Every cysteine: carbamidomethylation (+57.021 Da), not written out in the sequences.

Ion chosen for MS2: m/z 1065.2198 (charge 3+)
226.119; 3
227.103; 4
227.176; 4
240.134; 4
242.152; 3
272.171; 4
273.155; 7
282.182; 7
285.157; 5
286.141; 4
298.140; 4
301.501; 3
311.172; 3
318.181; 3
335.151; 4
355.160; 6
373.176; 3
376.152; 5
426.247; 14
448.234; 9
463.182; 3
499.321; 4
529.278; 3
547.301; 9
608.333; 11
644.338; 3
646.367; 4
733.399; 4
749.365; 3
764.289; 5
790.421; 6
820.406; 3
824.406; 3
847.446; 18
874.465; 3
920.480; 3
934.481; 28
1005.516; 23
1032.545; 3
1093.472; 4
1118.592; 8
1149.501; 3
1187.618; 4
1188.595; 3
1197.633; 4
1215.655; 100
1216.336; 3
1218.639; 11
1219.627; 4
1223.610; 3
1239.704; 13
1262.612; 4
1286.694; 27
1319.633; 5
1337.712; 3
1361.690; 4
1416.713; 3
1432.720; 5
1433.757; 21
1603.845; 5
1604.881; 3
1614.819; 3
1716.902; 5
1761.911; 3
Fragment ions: y(2) (335.15), y(3) (448.23), y(4) (547.30), y(5) (646.37), y(6) (733.40), y(7) (790.42), y(8) (847.45), y(9) (934.48), y(10) (1005.52), y(11) (1118.59), y(12) (1215.66), y(12)(2+) (608.33), y(13) (1286.69), y(14) (1433.76), y(16) (1603.85), y(18) (1761.91), b(2) (227.18), b(5) (499.32), b(8) (874.47), b(11) (1262.61), b(12) (1319.63), b(13) (1432.72), b(16)(2+) (824.41), y(12)-H2O (1197.63), y(14)-NH3 (1416.71), int AGL (242.15), int SGK (273.16), int APL (282.18), int DGL (286.14), int GLF (318.18), int PYD (376.15), int PYDS (463.18), int PYDSWD (764.29)
ID: LLSGKPYDSWDGLSAGLFAPLASGGSVVLCR [near certain, 99%]
Chemical formula: C144H225N37O43S | Precursor error: +3.1 ppm | Intensity explained: 72% | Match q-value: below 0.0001 | Observed mass: 3192.638 Da

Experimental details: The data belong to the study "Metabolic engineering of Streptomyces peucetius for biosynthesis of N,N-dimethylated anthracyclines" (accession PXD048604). In terms of species, the sample is from Streptomyces peucetius subsp. caesius. Digest: trypsin. Data were collected with HCD fragmentation on Q Exactive HF.